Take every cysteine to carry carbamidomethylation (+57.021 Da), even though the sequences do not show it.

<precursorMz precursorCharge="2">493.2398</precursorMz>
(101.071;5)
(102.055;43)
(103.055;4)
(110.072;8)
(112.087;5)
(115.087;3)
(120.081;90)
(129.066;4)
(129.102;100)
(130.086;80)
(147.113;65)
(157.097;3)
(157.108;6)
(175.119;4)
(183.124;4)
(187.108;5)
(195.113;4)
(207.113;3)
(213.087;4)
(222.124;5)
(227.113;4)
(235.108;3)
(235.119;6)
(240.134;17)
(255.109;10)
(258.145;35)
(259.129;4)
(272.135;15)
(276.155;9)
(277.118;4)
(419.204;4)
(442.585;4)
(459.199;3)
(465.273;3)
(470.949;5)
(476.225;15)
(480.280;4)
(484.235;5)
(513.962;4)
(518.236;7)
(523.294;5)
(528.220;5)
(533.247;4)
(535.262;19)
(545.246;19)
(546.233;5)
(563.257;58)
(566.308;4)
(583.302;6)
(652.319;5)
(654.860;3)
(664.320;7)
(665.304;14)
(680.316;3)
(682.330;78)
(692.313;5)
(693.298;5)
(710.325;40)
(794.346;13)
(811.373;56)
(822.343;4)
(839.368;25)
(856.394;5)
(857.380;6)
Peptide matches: {"RDFGSFEK": 0.99}
Modified residues: none; Formula: C44H64N12O14; Theoretical neutral mass: 984.4665 Da; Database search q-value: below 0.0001; Protein: Superoxide dismutase [Mn], mitochondrial (Sod2, P09671); Location: 123-130; Taxon: Mus musculus; Order not shown by the fragments: R1-D2
Annotated peaks:
147.113 y1
276.155 y2
272.135 b2
419.204 b3
476.225 b4
563.257 b5
710.325 b6
839.368 b7
129.102 y1-H2O
130.086 y1-NH3
258.145 y2-H2O
259.129 y2-NH3
255.109 b2-NH3
459.199 b4-NH3
545.246 b5-H2O
546.233 b5-NH3
692.313 b6-H2O
693.298 b6-NH3
822.343 b7-NH3
535.262 a5
682.330 a6
811.373 a7
484.235 prec-H2O 2+
207.113 int SF-CO
235.108 int SF
277.118 int FE
102.055 immonium E
112.087 immonium R-NH3
120.081 immonium F

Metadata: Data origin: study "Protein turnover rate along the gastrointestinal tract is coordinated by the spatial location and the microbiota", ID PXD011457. Sample source (organism): Mus musculus. The sample: fraction: SAX fraction pH 11. Protease for the digest: trypsin. The technique used to fragment the peptides was HCD.